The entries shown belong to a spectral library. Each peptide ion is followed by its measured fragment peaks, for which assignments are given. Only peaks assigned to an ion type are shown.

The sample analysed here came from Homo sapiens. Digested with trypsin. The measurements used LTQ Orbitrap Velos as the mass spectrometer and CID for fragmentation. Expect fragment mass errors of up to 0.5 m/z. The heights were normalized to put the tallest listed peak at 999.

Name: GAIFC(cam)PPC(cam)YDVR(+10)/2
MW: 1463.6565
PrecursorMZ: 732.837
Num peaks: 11
284.21 53 y(2)
458.52 91 y(7)^2
521.20 111 a(5)
538.67 93 y(8)^2
549.20 161 b(5)
819.25 90 y(6)
916.38 999 y(7)
917.37 318 y(7) M+1
1076.33 180 y(8)
1077.38 67 y(8) M+1
1223.45 43 y(9)
Conf.: 0.99